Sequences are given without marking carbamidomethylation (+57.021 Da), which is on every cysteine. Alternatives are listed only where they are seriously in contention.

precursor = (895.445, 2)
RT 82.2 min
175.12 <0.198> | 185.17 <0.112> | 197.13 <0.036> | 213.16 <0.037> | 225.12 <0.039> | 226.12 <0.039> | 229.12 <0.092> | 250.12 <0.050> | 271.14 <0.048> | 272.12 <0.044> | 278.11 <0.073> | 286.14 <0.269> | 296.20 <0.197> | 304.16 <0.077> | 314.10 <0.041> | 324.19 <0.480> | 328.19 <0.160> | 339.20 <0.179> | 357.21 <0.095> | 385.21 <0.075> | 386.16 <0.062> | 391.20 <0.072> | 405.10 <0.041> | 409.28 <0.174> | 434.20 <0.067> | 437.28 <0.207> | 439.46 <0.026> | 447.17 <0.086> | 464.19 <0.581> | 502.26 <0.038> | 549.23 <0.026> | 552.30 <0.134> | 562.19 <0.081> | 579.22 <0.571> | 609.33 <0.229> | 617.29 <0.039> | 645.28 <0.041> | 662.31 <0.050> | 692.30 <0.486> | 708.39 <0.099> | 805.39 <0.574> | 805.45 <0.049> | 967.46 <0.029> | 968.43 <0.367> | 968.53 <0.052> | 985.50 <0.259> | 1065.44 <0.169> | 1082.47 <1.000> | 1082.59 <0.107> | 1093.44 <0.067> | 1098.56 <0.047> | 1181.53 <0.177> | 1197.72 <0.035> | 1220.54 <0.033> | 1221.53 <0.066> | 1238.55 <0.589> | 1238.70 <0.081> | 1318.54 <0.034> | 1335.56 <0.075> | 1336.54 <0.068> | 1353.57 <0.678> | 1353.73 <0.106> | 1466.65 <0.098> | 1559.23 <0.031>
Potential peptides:
1) (pyro)-QLVIDGVNYLIDCER, 99%
Molecular formula: C78H124N20O26S | Monoisotopic mass: 1788.8716 Da | Intensity explained: 55% | Bonds covered: 12 of 14 | Protein: Creatine kinase U-type, mitochondrial (CKMT1A, P12532) | Neutral mass: 1788.875 Da
Peak identities: 175.12 -> y(1) | 185.17 -> internal-LV-CO | 197.13 -> a(2) | 213.16 -> internal-LV | 225.12 -> b(2) | 229.12 -> internal-ID | 250.12 -> internal-NY-CO | 271.14 -> internal-GVN | 272.12 -> internal-DGV | 278.11 -> internal-NY | 286.14 -> internal-IDG | 296.20 -> a(3) | 304.16 -> y(2) | 324.19 -> b(3) | 328.19 -> internal-VID | 385.21 -> internal-VIDG | 386.16 -> internal-DGVN | 391.20 -> internal-NYL | 405.10 -> internal-DCE | 409.28 -> a(4) | 437.28 -> b(4) | 447.17 -> y(3)-NH3 | 464.19 -> y(3) | 552.30 -> b(5) | 562.19 -> y(4)-NH3 | 579.22 -> y(4) | 609.33 -> b(6) | 692.30 -> y(5) | 708.39 -> b(7) | 805.39 -> y(6) | 985.50 -> b(9)

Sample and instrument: Biological source: Homo sapiens. Conditions of this sample: clinical group: histologically normal; time: fetal; material: placenta; extract: basic reversed-phase peptide fractionation; method: basic reversed-phase fractionation, LTQ Orbitrap Elite; fraction: 20. Fragment ions were generated by HCD.